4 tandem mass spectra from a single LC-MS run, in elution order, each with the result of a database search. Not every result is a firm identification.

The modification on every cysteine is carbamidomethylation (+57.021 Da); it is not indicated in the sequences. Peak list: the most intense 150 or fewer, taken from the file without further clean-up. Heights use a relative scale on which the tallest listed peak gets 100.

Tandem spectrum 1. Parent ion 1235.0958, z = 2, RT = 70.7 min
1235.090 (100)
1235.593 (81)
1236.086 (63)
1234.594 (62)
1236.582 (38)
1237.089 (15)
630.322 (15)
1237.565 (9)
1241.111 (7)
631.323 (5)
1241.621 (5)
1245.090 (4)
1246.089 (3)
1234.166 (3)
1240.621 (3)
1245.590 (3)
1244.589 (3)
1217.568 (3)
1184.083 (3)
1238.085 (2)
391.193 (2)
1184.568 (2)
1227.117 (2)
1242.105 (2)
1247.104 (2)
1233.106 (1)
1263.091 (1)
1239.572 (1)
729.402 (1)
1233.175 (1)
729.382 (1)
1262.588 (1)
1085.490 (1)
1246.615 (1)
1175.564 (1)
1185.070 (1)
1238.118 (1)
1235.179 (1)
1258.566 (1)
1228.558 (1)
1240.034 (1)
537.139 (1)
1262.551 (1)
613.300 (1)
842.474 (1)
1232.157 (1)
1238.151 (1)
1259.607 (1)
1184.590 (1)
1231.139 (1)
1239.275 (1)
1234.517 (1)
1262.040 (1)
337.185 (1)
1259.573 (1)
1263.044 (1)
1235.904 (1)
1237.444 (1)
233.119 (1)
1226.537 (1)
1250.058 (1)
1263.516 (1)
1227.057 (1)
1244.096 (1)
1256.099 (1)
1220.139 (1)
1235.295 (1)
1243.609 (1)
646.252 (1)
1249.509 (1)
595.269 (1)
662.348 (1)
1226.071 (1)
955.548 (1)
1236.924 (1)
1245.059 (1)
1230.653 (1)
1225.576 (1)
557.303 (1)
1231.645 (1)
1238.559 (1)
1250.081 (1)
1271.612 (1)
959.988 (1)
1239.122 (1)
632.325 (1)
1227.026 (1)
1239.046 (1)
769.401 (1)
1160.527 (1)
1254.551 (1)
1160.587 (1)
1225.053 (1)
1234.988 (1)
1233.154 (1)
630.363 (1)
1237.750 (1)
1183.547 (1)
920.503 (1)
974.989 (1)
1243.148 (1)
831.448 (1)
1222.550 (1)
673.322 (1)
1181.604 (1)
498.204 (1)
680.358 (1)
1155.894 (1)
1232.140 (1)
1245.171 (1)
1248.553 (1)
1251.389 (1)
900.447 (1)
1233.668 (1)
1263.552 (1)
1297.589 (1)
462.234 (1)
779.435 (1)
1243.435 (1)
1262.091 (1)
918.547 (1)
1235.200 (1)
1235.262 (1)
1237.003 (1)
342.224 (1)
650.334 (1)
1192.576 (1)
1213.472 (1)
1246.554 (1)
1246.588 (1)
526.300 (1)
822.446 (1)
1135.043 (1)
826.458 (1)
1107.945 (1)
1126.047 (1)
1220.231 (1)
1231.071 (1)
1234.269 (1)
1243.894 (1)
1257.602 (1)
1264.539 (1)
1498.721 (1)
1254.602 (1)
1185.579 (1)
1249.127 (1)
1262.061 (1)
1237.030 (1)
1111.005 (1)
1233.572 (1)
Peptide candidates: {"(pyro)-QPKEELLCEECDILVPAASER": "90%"}
Share of listed intensity explained: 25%; Neutral mass: 2468.177 Da; Residues the ladder does not order: Q1-K3, L6-E10, C11-D12, P16-A17, S19-R21
Peaks accounted for: 391.193 is y3 | 462.234 is y4 | 630.322 is y6 | 729.382 is y7 | 842.474 is y8 | 955.548 is y9 | 337.185 is b3 | 595.269 is b5 | 1239.572 is b10 | 613.300 is y6-NH3 | 1222.550 is b10-NH3 | 1235.090 is p^2 | 631.323 is y6 M+1 | 632.325 is y6 M+2

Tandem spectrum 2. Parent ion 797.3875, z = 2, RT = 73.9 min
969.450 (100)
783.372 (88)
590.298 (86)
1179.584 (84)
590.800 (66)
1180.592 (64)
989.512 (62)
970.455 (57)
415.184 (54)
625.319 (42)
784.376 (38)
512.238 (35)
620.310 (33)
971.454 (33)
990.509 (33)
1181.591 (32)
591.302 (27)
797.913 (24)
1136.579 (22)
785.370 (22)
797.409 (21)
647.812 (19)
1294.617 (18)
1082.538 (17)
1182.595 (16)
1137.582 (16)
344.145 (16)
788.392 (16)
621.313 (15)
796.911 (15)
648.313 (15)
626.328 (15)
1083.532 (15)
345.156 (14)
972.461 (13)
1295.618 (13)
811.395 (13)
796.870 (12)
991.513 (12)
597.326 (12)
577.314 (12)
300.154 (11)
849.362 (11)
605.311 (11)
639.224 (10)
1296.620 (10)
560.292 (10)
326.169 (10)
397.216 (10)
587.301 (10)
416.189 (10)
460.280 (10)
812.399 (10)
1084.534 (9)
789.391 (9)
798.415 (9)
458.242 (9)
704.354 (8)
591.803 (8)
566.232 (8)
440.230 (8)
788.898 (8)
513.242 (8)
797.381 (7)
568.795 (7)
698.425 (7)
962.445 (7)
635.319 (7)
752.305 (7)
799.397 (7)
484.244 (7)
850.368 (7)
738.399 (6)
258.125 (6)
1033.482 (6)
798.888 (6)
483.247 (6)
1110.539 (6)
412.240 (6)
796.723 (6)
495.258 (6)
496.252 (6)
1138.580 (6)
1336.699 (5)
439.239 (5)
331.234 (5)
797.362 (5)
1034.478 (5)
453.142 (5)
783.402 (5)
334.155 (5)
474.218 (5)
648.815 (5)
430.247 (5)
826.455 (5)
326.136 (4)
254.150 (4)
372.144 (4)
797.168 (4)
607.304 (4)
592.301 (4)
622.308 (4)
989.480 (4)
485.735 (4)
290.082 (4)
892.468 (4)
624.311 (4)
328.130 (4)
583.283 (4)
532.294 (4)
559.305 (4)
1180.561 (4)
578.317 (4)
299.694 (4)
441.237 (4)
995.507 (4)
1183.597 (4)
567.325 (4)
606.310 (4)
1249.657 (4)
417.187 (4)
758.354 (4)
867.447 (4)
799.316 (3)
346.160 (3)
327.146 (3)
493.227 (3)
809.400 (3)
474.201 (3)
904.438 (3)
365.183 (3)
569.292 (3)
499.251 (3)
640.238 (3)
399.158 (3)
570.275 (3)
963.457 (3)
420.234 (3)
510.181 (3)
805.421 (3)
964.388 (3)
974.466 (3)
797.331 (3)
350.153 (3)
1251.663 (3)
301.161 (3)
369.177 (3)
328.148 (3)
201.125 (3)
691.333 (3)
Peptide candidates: {"ADLDPIWYCEIAK": "70%", "ADIDPIWYCEIAK": "30%"}
Mass alone cannot separate the I and L versions.
Neutral mass: 1592.760 Da
Peaks accounted for, taking the likeliest candidate: 331.234 is y3 | 460.280 is y4 | 620.310 is y5 | 783.372 is y6 | 969.450 is y7 | 1082.538 is y8 | 1179.584 is y9 | 590.298 is y9^2 | 1294.617 is y10 | 647.812 is y10^2 | 704.354 is y11^2 | 300.154 is b3 | 415.184 is b4 | 512.238 is b5 | 625.319 is b6 | 811.395 is b7 | 974.466 is b8 | 201.125 is y2-NH3 | 607.304 is b6-H2O | 484.244 is a5 | 597.326 is a6 | 783.402 is a7 | 797.381 is p^2 | 290.082 is CE internal | 326.169 is LDP internal | 344.145 is DLD internal | 350.153 is WY internal | 453.142 is YCE internal | 474.201 is CEIA internal | 510.181 is WYC internal | 560.292 is PIWY internal | 566.232 is YCEI internal | 639.224 is WYCE internal | 849.362 is PIWYCE internal | 416.189 is b4 M+1 | 513.242 is b5 M+1 | 590.800 is y9^2 M+1 | 591.302 is y9^2 M+2 | 591.803 is y9^2 M+3 | 621.313 is y5 M+1 | 626.328 is b6 M+1 | 648.313 is y10^2 M+1 | 648.815 is y10^2 M+2 | 784.376 is y6 M+1 | 812.399 is b7 M+1 | 850.368 is PIWYCE internal M+1 | 970.455 is y7 M+1 | 971.454 is y7 M+2 | 972.461 is y7 M+3 | 1083.532 is y8 M+1 | 1084.534 is y8 M+2 | 1180.592 is y9 M+1 | 1181.591 is y9 M+2 | 1182.595 is y9 M+3 | 1295.618 is y10 M+1 | 1296.620 is y10 M+2

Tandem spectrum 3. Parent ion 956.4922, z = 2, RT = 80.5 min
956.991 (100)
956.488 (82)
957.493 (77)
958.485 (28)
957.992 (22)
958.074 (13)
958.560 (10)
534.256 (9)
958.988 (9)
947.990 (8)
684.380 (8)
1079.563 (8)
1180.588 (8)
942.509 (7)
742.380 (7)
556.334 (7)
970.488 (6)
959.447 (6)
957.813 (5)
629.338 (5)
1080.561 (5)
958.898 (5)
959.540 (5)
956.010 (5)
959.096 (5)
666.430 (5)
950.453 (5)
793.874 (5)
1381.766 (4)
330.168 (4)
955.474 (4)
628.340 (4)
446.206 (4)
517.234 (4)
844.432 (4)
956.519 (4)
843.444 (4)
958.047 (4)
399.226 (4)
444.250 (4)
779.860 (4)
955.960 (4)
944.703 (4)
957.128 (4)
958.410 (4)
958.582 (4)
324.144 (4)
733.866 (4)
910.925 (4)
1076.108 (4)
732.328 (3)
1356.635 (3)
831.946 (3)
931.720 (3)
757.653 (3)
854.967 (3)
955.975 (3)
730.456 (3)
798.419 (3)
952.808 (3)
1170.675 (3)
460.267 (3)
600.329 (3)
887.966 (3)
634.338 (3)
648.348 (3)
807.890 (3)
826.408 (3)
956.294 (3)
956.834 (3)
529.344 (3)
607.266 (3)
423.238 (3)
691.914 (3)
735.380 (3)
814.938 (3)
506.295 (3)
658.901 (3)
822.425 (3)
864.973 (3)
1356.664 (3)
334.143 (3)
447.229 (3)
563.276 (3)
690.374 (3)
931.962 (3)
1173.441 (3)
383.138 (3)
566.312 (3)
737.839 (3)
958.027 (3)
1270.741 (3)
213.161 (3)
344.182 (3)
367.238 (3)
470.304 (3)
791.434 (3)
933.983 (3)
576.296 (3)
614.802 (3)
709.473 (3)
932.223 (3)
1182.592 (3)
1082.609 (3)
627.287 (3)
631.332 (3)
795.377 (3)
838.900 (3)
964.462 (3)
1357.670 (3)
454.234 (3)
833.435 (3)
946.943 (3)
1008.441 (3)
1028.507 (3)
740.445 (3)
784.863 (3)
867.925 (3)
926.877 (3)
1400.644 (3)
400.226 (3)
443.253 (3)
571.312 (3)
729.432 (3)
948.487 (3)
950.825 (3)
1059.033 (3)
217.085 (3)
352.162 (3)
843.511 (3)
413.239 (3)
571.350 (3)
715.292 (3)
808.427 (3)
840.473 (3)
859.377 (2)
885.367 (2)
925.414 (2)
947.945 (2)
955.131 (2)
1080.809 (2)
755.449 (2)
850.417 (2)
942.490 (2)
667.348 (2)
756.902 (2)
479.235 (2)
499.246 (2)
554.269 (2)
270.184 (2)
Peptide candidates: {"DAISFIWHVTNPEQVR": "90%"}
Share of listed intensity explained: 43%; Neutral mass: 1910.970 Da; Residues the ladder does not order: D1-F5, I6-W7, P12-R16
Peaks accounted for: 628.340 is y5 | 742.380 is y6 | 843.444 is y7 | 942.509 is y8 | 1079.563 is y9 | 534.256 is b5 | 833.435 is b7 | 970.488 is b8 | 826.408 is y7-NH3 | 798.419 is y13-NH3^2 | 629.338 is b6-H2O | 942.490 is a8 | 947.990 is p-NH3^2 | 956.488 is p^2 | 948.487 is p-NH3^2 M+1 | 956.991 is p^2 M+1 | 957.493 is p^2 M+2 | 957.992 is p^2 M+3 | 1080.561 is y9 M+1

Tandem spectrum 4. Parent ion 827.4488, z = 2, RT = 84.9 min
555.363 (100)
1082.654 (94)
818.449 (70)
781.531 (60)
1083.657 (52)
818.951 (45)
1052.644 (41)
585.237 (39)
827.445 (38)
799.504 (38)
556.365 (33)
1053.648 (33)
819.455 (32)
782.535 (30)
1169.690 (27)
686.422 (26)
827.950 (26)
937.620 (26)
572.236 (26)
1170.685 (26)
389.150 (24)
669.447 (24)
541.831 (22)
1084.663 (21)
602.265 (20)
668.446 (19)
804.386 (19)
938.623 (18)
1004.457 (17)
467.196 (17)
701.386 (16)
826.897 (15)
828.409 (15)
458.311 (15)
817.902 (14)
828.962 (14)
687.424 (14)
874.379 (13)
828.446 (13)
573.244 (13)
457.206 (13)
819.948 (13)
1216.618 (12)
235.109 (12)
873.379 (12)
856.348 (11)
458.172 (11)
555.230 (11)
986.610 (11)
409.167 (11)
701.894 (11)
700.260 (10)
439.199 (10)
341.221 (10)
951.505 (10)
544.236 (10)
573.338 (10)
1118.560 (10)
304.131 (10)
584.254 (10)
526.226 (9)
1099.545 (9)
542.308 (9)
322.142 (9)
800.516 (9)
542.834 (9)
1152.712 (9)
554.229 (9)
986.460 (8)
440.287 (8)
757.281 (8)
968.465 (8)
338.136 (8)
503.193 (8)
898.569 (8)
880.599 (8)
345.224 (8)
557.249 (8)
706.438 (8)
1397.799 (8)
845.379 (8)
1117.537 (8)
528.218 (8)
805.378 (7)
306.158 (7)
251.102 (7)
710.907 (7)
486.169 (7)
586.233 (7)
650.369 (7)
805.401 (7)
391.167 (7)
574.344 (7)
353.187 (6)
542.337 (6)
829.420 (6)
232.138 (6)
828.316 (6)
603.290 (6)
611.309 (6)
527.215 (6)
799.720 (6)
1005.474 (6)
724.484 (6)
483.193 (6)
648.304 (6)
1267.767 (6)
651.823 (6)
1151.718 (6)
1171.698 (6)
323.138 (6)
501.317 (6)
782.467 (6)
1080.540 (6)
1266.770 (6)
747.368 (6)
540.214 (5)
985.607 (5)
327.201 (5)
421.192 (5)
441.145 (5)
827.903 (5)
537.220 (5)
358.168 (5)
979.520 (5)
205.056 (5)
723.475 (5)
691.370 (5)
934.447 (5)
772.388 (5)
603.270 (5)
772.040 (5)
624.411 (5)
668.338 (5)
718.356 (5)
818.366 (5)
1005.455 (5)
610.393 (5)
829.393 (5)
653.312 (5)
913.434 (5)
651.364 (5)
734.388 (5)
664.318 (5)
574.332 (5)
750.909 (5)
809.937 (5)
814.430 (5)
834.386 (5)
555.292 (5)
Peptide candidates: {"YASYSPSVLIDLVAR": "99%"}
Share of listed intensity explained: 38%; Neutral mass: 1652.883 Da; Residues the ladder does not order: Y1-A2, V13-R15
Peaks accounted for: 345.224 is y3 | 458.311 is y4 | 573.338 is y5 | 686.422 is y6 | 799.504 is y7 | 898.569 is y8 | 985.607 is y9 | 1082.654 is y10 | 541.831 is y10^2 | 1169.690 is y11 | 235.109 is b2 | 322.142 is b3 | 572.236 is b5 | 968.465 is b9 | 782.467 is y7-NH3 | 701.386 is y13-H2O^2 | 304.131 is b3-H2O | 467.196 is b4-H2O | 554.229 is b5-H2O | 818.449 is p-H2O^2 | 827.445 is p^2 | 338.136 is SYS internal | 542.337 is y10^2 M+1 | 573.244 is b5 M+1 | 574.344 is y5 M+1 | 687.424 is y6 M+1 | 701.894 is y13-H2O^2 M+1 | 818.951 is p-H2O^2 M+1 | 819.455 is p-H2O^2 M+2 | 827.950 is p^2 M+1 | 828.446 is p^2 M+2 | 1083.657 is y10 M+1 | 1084.663 is y10 M+2 | 1170.685 is y11 M+1 | 1171.698 is y11 M+2

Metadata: Sample: Adineta vaga. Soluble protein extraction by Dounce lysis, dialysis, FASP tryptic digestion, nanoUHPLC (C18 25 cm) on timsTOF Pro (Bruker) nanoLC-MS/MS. The sample: material: whole animal soluble protein extract. Digested with trypsin. Instrument used: timsTOF Pro.